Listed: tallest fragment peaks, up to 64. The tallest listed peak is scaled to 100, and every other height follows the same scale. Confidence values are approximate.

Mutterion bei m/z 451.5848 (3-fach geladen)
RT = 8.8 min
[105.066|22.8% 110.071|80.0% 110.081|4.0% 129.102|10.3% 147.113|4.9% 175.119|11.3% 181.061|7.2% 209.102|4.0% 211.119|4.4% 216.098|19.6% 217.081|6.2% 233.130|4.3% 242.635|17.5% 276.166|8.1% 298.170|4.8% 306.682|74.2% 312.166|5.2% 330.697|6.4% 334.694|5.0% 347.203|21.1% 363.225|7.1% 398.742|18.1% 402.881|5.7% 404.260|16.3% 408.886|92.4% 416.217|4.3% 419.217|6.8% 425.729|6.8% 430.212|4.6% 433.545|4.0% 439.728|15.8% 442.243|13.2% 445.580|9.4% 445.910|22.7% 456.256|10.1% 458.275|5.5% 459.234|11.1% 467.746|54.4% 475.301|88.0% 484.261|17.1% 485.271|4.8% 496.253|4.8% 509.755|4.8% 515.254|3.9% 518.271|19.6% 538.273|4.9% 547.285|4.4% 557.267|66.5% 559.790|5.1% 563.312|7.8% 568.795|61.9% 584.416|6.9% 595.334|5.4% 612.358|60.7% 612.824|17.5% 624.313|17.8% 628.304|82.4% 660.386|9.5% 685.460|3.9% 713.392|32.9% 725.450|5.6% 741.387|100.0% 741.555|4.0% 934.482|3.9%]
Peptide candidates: no peptide assigned
Neutral mass: 1351.733 Da

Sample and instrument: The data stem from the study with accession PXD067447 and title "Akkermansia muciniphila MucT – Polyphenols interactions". organism=Akkermansia muciniphila ATCC BAA-835. Recorded for this sample: strain: MucT (ATCC BAA-835); material: cells; medium: basal medium; treatment: vehicle control; time: 21 h. enzyme=trypsin. Setup: Orbitrap Exploris 480, HCD.